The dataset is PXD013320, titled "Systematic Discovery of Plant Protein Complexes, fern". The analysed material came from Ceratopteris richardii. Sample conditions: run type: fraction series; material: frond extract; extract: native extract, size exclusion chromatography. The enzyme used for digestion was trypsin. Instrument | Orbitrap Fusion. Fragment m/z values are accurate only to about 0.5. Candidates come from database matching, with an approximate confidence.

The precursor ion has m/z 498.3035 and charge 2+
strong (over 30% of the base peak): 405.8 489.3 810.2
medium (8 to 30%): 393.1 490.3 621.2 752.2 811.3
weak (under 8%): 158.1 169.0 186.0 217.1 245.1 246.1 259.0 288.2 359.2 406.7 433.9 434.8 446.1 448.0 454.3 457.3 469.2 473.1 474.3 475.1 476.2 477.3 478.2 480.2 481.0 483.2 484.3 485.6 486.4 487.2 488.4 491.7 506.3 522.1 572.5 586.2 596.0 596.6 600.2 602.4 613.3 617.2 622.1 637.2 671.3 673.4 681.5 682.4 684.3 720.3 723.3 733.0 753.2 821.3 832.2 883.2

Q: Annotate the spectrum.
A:
| m/z | ion |
|---|---|
| 288.2 | y2+ +IR |
| 359.2 | y3+ +A |
| 487.2 | y4+ +Q |
| 600.2 | y5+ +L |
| 810.2 | y7+ +PI |
| 405.8 | y7++ |
| 186.0 | b2+ +NA |
| 637.2 | b6+ |
| 821.3 | b8+ +AI |
| 169.0 | b2-NH3+ |
| 489.3 | precursor-H2O++ |
| 811.3 | y7+ M+1 |

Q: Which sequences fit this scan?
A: NAPILQAIR (near certain)

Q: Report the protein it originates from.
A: Thylakoid membrane protein slr0575 (KP509_36G020000, A0A8T2QA67), residues 218 to 226.

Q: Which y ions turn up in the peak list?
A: y2, y3, y4, y5 and y7.

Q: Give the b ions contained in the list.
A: b2, b6 and b8.